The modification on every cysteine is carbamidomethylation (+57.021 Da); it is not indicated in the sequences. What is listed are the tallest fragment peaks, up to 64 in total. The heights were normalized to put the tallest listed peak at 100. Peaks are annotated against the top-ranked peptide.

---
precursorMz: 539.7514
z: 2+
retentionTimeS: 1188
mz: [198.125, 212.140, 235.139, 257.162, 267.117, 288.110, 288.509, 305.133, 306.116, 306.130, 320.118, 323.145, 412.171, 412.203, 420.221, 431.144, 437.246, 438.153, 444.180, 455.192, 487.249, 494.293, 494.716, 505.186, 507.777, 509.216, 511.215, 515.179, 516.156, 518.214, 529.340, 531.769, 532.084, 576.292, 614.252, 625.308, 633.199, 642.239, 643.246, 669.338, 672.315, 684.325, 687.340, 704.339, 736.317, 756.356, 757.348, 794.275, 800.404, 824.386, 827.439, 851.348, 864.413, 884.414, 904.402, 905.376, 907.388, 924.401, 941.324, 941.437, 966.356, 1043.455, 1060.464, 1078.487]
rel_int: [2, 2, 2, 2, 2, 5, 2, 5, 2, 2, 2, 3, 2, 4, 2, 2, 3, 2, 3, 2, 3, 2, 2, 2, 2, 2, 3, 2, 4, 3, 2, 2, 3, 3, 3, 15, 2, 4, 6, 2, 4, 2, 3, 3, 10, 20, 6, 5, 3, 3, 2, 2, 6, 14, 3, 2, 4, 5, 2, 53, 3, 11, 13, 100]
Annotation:
  437.246 y3 +YVR
  625.308 y5 +GM
  756.356 y6 +M
  884.414 y7 +Q
  941.437 y8 +G
  323.145 b3 +HGQ
  511.215 b5 +MG
  642.239 b6 +M
  257.162 y2-NH3
  420.221 y3-NH3
  924.401 y8-NH3
  305.133 b3-H2O
  306.116 b3-NH3
  444.180 b8-NH3++
  614.252 a6
  1078.487 p
Proposed peptides:
- HGQMGMYVR (firm, 99%)
Elemental formula: C45H71N15O12S2 | Theoretical neutral mass: 1077.4848 Da | Precursor mass error: +3.2 ppm | Measured neutral mass: 1077.488 Da | Order not shown by the fragments: Y7-R9

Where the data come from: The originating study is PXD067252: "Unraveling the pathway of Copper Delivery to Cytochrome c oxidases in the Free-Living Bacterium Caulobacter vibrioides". The sample originates from Caulobacter vibrioides NA1000. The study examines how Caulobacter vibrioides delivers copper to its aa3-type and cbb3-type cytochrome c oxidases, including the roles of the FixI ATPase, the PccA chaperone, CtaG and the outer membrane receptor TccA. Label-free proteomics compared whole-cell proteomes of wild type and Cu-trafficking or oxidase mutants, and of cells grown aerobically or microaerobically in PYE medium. Experimental condition: strain: NA1000; material: whole cells. The digesting enzyme was trypsin. For these measurements the instrument was timsTOF Pro.